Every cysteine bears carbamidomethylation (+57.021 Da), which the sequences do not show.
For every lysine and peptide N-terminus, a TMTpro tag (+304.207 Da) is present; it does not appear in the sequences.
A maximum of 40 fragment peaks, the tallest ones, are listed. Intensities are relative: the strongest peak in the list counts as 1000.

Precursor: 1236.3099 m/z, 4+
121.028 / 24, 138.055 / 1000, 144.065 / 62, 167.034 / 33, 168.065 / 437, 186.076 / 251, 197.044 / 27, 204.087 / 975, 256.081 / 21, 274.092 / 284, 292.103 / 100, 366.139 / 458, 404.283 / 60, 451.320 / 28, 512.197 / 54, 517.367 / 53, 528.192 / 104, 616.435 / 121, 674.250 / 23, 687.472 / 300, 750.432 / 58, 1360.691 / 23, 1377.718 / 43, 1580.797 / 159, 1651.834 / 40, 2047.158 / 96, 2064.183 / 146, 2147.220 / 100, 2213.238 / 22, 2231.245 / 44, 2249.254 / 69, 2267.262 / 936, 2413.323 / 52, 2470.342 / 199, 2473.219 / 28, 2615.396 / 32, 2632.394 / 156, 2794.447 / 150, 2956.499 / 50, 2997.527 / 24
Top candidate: VLVAPPSEEAN[+2878.0154]TTK
ID confidence: 0.90
Theoretical neutral mass: 4941.1913 Da; Precursor mass error: +3.9 ppm; Intensity explained: 89%
Fragment assignments: HexNAc fragment oxonium (138.055) | HexNAc fragment oxonium (144.065) | HexNAc-2H2O oxonium (168.065) | HexNAc-H2O oxonium (186.076) | HexNAc oxonium (204.087) | NeuAc-H2O oxonium (274.092) | NeuAc oxonium (292.103) | HexHexNAc oxonium (366.139) | b1 (404.283) | y1 (451.320) | HexHexNAcFuc oxonium (512.197) | b2 (517.367) | Hex2HexNAc oxonium (528.192) | b3 (616.435) | b4 (687.472) | y4-NH3 (750.432) | y10-NH3 (1360.691) | y10 (1377.718) | Y0 (2064.183) | Y1 (2267.262) | Y1+Fuc (2413.323) | Y2 (2470.342) | Y3 (2632.394) | Y4 (2794.447) | Y5 (2956.499)

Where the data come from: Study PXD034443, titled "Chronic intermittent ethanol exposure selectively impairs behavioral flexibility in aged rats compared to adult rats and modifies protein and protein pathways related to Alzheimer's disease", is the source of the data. The sample derives from Rattus norvegicus. Sample details: material: hippocampus; time: young adult (8 weeks old at start); tmt mix: ethanol gavage and water gavage rats; fraction: 24. Digested with trypsin. The measurements were made on Q Exactive HF.